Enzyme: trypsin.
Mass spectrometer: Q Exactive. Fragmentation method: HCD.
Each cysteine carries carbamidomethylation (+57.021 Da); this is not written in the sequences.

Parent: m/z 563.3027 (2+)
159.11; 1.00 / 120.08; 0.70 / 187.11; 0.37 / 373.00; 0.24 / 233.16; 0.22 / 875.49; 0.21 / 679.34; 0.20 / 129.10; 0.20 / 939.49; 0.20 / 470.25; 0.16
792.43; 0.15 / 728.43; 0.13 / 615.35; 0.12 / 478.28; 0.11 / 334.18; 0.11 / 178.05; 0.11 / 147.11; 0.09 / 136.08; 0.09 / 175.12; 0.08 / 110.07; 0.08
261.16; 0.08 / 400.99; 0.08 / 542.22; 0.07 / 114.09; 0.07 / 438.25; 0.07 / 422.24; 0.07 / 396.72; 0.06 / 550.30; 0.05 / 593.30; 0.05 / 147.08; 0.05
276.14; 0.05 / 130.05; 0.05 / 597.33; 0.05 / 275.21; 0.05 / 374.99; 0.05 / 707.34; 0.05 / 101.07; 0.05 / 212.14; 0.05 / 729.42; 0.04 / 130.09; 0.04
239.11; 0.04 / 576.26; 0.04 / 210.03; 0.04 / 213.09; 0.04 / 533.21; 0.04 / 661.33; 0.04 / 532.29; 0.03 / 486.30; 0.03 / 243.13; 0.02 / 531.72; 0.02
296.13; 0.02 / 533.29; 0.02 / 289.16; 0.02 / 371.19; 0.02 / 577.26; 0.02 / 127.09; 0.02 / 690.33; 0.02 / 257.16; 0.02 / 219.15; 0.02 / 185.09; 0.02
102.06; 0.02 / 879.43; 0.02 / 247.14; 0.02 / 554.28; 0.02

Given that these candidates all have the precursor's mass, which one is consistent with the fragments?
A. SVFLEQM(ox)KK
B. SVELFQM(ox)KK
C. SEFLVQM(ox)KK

A fits best. Matched fragment ions of the b and y series: 11 for A, 7 for B and 4 for C.

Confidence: 99%
Peak assignments:
Imm-Q	101.07
Imm-E	102.06
Imm-F	120.08
y1-18	129.10
y1-17	130.09
y1	147.11
a2	159.11
b2	187.11
internal VF-28	219.15
internal FL-28	233.16
internal LE	243.13
internal VF	247.14
internal FL	261.16
y2	275.21
internal M(ox)K	276.14
b3	334.18
internal LEQ	371.19
y6^2	396.72
y3	422.24
y7-64^2	438.25
y7^2	470.25
y4-64	486.30
y4-18	532.29
y4	550.30
y5-64	615.35
y5-18	661.33
y5	679.34
y6-64	728.43
y6	792.43
y7-64	875.49
y7	939.49